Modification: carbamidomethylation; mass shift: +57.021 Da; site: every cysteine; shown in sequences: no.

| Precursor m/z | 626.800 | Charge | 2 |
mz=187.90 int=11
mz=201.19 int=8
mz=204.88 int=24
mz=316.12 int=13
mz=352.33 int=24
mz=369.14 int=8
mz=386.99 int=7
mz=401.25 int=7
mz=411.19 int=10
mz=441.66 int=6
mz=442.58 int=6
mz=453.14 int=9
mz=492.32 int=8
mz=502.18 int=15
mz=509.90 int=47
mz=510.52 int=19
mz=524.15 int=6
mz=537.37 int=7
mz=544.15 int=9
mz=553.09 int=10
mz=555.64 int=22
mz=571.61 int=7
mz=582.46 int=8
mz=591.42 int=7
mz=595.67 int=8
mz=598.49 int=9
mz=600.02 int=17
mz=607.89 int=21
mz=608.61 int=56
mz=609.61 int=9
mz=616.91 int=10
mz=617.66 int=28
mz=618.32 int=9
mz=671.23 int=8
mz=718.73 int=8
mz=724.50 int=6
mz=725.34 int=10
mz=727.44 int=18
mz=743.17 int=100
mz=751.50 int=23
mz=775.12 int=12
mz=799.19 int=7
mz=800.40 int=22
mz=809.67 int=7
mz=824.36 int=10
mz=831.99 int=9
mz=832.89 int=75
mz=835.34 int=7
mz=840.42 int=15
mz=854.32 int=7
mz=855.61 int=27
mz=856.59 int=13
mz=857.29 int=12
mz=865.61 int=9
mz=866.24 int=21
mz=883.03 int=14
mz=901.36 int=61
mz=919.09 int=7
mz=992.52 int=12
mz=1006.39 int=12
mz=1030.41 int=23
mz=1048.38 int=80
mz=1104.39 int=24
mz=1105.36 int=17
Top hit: DISADQIGTFW
Conf.: 99%
Modifications: none
Formula: C57H81N13O19
Monoisotopic mass: 1251.5772 Da
Share of listed intensity explained: 47%
Bonds covered: 7 of 10
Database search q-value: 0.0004
Source protein: Triosephosphate isomerase (tpiA_2, A0A1F2PCW8)
Protein positions: 155-165
Species: Acetobacterium wieringae
Specificity: one end was not made by the enzyme
Order not shown by the fragments: D1-S3, Q6-I7
Fragment ions:
mz=187.90 int=11 <?>
mz=201.19 int=8 <a2>
mz=204.88 int=24 <y1>
mz=316.12 int=13 <b3>
mz=352.33 int=24 <y2>
mz=369.14 int=8 <b4-H2O>
mz=386.99 int=7 <b4>
mz=401.25 int=7 <?>
mz=411.19 int=10 <?>
mz=441.66 int=6 <?>
mz=442.58 int=6 <?>
mz=453.14 int=9 <y3>
mz=492.32 int=8 <?>
mz=502.18 int=15 <b5>
mz=509.90 int=47 <y4>
mz=510.52 int=19 <?>
mz=524.15 int=6 <?>
mz=537.37 int=7 <?>
mz=544.15 int=9 <?>
mz=553.09 int=10 <?>
mz=555.64 int=22 <?>
mz=571.61 int=7 <?>
mz=582.46 int=8 <?>
mz=591.42 int=7 <?>
mz=595.67 int=8 <?>
mz=598.49 int=9 <?>
mz=600.02 int=17 <?>
mz=607.89 int=21 <?>
mz=608.61 int=56 <?>
mz=609.61 int=9 <?>
mz=616.91 int=10 <?>
mz=617.66 int=28 <prec-H2O^2>
mz=618.32 int=9 <?>
mz=671.23 int=8 <?>
mz=718.73 int=8 <?>
mz=724.50 int=6 <?>
mz=725.34 int=10 <b7-H2O>
mz=727.44 int=18 <?>
mz=743.17 int=100 <b7>
mz=751.50 int=23 <y6>
mz=775.12 int=12 <?>
mz=799.19 int=7 <?>
mz=800.40 int=22 <b8>
mz=809.67 int=7 <?>
mz=824.36 int=10 <?>
mz=831.99 int=9 <?>
mz=832.89 int=75 <?>
mz=835.34 int=7 <?>
mz=840.42 int=15 <?>
mz=854.32 int=7 <?>
mz=855.61 int=27 <?>
mz=856.59 int=13 <?>
mz=857.29 int=12 <?>
mz=865.61 int=9 <?>
mz=866.24 int=21 <y7>
mz=883.03 int=14 <?>
mz=901.36 int=61 <b9>
mz=919.09 int=7 <?>
mz=992.52 int=12 <?>
mz=1006.39 int=12 <y9-H2O>
mz=1030.41 int=23 <b10-H2O>
mz=1048.38 int=80 <b10>
mz=1104.39 int=24 <?>
mz=1105.36 int=17 <?>

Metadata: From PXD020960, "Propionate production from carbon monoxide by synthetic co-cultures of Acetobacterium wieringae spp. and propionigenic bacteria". Species listed for the study: Acetobacterium wieringae and Anaerotignum neopropionicum DSM 3847. The sample: strain: Acetobacterium wieringae strain JM + Anaerotignum neopropionicum DSM 3847; material: cell pellet; treatment: carbon monoxide with 20 mM acetate; medium: basal medium with 1 mM formate, 0.1 g/L yeast extract, 20 mM acetate, CO/N2/CO2 (50:30:20) headspace; time: day 15; extract: SDS lysate, in-gel trypsin digest; fraction: gel slice 3. Digestion was done with trypsin. These are CID spectra acquired on LTQ Orbitrap. Fragment masses are of low resolution, good to about 0.5 m/z.